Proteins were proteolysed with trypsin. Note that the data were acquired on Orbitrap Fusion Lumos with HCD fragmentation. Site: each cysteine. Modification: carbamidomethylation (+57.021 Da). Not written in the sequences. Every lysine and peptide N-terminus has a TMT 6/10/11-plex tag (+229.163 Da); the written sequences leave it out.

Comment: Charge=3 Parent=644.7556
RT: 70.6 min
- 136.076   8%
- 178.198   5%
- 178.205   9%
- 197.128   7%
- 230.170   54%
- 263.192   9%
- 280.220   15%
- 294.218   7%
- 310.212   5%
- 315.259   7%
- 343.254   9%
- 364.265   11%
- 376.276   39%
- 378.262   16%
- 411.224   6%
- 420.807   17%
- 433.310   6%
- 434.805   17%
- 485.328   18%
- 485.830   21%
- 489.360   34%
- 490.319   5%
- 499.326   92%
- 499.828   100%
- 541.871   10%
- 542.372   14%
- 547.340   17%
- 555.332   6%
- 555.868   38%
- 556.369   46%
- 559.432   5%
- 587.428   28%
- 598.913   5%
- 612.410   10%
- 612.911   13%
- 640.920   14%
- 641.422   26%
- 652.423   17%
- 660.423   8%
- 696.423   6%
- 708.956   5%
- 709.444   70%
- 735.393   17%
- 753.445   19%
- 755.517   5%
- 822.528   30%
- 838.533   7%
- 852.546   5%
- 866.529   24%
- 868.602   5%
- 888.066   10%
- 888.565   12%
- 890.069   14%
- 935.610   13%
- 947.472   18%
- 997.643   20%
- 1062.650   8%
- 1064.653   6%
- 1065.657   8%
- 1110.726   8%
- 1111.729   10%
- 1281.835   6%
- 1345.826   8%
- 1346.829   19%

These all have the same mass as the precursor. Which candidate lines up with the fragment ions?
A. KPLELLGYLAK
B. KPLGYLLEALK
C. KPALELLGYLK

C
A count of matched b and y ions gives 4 for A, 5 for B and 20 for C.

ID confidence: high, 99%
Explained peaks: 136.08: Imm-Y | 230.17: cleaved tag | 294.22: b1^2 | 376.28: y1 | 378.26: b3^2 | 411.22: int. PALE | 434.81: b4^2 | 489.36: y2 | 490.32: b5-H2O^2 | 499.33: b5^2 | 499.83: b5^2 13C | 555.87: b6^2 | 556.37: b6^2 13C | 559.43: a1 | 587.43: b1 | 612.41: b7^2 | 612.91: b7^2 13C | 640.92: b8^2 | 652.42: y3 | 709.44: y4 | 755.52: b3 | 822.53: y5 | 868.60: b4 | 935.61: y6 | 997.64: b5 | 1064.65: y7 | 1065.66: y7 13C | 1110.73: b6 | 1111.73: b6 13C | 1345.83: y10